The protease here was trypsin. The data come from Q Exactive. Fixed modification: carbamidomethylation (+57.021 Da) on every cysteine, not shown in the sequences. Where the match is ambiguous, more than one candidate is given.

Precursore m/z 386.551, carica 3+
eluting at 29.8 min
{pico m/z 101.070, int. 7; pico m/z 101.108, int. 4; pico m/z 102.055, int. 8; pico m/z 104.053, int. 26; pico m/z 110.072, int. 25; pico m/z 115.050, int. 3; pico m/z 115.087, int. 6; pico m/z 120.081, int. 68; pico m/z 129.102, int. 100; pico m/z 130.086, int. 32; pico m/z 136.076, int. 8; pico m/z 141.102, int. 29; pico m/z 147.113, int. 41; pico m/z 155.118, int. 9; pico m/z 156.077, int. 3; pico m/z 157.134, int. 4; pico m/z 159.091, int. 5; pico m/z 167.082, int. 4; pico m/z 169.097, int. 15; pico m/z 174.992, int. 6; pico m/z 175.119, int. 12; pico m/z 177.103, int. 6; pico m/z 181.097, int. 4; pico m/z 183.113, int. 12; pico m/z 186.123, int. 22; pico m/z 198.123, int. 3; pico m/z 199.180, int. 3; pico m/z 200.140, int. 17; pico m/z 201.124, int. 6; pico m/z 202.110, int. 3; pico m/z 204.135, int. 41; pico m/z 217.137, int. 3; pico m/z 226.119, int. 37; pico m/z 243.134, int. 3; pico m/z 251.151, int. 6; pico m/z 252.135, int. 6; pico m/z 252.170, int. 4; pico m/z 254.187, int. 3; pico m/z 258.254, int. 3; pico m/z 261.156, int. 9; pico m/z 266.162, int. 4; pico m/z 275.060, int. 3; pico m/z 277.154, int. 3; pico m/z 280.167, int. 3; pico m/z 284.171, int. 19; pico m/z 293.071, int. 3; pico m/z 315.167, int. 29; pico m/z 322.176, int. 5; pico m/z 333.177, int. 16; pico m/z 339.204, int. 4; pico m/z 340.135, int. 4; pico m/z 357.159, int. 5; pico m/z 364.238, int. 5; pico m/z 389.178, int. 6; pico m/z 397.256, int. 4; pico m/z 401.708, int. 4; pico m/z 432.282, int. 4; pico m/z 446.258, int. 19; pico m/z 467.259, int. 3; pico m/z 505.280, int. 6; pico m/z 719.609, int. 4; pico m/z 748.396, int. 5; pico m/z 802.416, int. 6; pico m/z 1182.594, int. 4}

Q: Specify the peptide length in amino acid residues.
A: 10 residues long.

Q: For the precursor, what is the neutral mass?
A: Neutral mass = 3 × (m/z − 1.00728) = 1156.631 Da.

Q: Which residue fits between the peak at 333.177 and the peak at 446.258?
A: The match is leucine or isoleucine (L/I): gap 113.081, residue mass 113.084.

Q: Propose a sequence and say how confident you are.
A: NIKPQMLEGK, probability 99%

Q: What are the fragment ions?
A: 101.070 -> immonium Q | 101.108 -> immonium K | 102.055 -> immonium E | 104.053 -> immonium M | 129.102 -> y_1-H2O | 130.086 -> y_1-NH3 | 147.113 -> y_1 | 186.123 -> y_2-H2O | 200.140 -> a_2 | 204.135 -> y_2 | 315.167 -> y_3-H2O | 333.177 -> y_3 | 339.204 -> b_3-NH3 | 357.159 -> PQM internal | 401.708 -> y_7(2+) | 446.258 -> y_4 | 802.416 -> y_7